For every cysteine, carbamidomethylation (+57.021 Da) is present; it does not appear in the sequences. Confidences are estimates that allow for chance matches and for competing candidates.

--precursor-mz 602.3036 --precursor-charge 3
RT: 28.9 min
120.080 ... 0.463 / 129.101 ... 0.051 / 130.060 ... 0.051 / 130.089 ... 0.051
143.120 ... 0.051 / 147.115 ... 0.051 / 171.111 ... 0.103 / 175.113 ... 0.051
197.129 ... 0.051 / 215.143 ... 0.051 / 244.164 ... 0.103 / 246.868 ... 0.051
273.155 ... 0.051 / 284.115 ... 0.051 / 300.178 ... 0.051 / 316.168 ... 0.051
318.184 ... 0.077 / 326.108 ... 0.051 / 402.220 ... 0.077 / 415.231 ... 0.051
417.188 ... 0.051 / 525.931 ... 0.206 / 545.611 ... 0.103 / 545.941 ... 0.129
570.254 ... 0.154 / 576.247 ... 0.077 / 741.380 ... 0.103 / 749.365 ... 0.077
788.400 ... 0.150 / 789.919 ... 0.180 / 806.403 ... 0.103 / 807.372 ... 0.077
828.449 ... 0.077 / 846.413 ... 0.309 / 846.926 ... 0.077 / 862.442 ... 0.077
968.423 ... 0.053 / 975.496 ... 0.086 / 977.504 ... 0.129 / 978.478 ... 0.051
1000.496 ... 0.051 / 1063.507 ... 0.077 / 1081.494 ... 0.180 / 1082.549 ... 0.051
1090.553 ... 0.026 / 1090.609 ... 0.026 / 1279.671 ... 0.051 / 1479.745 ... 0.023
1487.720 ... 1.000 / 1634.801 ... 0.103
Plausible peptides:
#1 LGFPADQDVIKESEEK: 0.90
Theoretical neutral mass: 1803.8891 Da; Error: -0.0 ppm; Matched intensity: 45%; Cleavages seen: 7 of 15; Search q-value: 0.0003; Protein: glutathione transferase (CEY00_Acc00011, A0A2R6QZ32); Protein positions: 123-138; Precursor neutral mass: 1803.889 Da; Stretches of unproven order: A5-V9, K11-E15
Marked peaks:
120.080 ... 0.463 "immonium F" / 129.101 ... 0.051 "y1-H2O" / 130.060 ... 0.051 "?" / 130.089 ... 0.051 "y1-NH3"
143.120 ... 0.051 "a2" / 147.115 ... 0.051 "y1" / 171.111 ... 0.103 "b2" / 175.113 ... 0.051 "?"
197.129 ... 0.051 "?" / 215.143 ... 0.051 "?" / 244.164 ... 0.103 "?" / 246.868 ... 0.051 "?"
273.155 ... 0.051 "?" / 284.115 ... 0.051 "?" / 300.178 ... 0.051 "?" / 316.168 ... 0.051 "?"
318.184 ... 0.077 "b3" / 326.108 ... 0.051 "?" / 402.220 ... 0.077 "?" / 415.231 ... 0.051 "b4"
417.188 ... 0.051 "?" / 525.931 ... 0.206 "?" / 545.611 ... 0.103 "?" / 545.941 ... 0.129 "?"
570.254 ... 0.154 "?" / 576.247 ... 0.077 "?" / 741.380 ... 0.103 "?" / 749.365 ... 0.077 "y6"
788.400 ... 0.150 "?" / 789.919 ... 0.180 "?" / 806.403 ... 0.103 "?" / 807.372 ... 0.077 "?"
828.449 ... 0.077 "?" / 846.413 ... 0.309 "y15++" / 846.926 ... 0.077 "?" / 862.442 ... 0.077 "y7"
968.423 ... 0.053 "?" / 975.496 ... 0.086 "?" / 977.504 ... 0.129 "?" / 978.478 ... 0.051 "?"
1000.496 ... 0.051 "?" / 1063.507 ... 0.077 "?" / 1081.494 ... 0.180 "?" / 1082.549 ... 0.051 "?"
1090.553 ... 0.026 "?" / 1090.609 ... 0.026 "?" / 1279.671 ... 0.051 "?" / 1479.745 ... 0.023 "?"
1487.720 ... 1.000 "y13" / 1634.801 ... 0.103 "y14"

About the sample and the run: In terms of species, the sample is from Actinidia chinensis. Sample details: material: extracellular vesicles from pollen; treatment: germinated pollen; medium: germination medium (10% sucrose, boric acid, calcium nitrate). Proteins were cut into peptides with trypsin. Mass spectrometer: TripleTOF 6600.